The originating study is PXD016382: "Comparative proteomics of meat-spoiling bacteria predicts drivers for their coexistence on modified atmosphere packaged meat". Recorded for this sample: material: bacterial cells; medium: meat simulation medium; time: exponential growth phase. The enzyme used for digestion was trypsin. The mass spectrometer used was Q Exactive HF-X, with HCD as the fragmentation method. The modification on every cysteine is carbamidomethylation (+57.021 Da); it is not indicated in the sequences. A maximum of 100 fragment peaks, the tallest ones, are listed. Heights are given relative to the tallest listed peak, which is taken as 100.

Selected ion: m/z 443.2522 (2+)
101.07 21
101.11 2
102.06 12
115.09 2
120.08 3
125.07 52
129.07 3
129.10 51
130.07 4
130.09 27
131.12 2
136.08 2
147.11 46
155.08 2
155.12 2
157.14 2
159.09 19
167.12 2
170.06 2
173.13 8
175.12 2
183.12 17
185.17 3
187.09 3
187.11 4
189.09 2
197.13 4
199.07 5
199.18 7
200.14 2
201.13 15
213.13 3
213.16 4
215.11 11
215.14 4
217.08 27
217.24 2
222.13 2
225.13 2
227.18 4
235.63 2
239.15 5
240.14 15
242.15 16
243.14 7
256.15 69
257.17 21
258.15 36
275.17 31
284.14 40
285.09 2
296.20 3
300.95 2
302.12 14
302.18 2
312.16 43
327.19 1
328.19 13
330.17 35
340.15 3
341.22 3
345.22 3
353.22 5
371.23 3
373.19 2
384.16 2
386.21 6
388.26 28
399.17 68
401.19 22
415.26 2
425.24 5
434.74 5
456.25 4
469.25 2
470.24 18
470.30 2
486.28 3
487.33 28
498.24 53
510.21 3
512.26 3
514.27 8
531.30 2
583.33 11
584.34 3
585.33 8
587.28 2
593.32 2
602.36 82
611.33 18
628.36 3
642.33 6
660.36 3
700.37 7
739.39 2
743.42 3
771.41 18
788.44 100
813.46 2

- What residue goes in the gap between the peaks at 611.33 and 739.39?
  The gap is 128.06, which matches glutamine (Q), residue mass 128.06.

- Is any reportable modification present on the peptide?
  No reportable modification.

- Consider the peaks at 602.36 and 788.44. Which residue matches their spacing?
  Subtraction gives 186.08, which matches the residue mass of tryptophan (W) (186.08).

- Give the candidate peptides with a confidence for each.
  PWDVLQK (99%)

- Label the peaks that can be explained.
  147.11 -> y1 +K | 275.17 -> y2 +Q | 388.26 -> y3 +L | 487.33 -> y4 +V | 602.36 -> y5 +D | 788.44 -> y6 +W | 284.14 -> b2 +PW | 399.17 -> b3 +D | 498.24 -> b4 +V | 611.33 -> b5 +L | 739.39 -> b6 +Q | 129.10 -> y1-H2O | 130.09 -> y1-NH3 | 257.17 -> y2-H2O | 258.15 -> y2-NH3 | 371.23 -> y3-NH3 | 470.30 -> y4-NH3 | 584.34 -> y5-H2O | 585.33 -> y5-NH3 | 771.41 -> y6-NH3 | 386.21 -> y6-NH3^2+ | 593.32 -> b5-H2O | 256.15 -> a2 | 470.24 -> a4 | 583.33 -> a5 | 434.74 -> precursor-NH3^2+ | 185.17 -> internal-VL-CO | 187.11 -> internal-DV-CO | 213.16 -> internal-VL | 215.11 -> internal-DV | 242.15 -> internal-LQ | 302.12 -> internal-WD | 328.19 -> internal-DVL | 341.22 -> internal-VLQ | 401.19 -> internal-WDV | 456.25 -> internal-DVLQ | 514.27 -> internal-WDVL | 101.07 -> immonium Q | 101.11 -> immonium K | 159.09 -> immonium W

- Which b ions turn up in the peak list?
  b2, b3, b4, b5 and b6.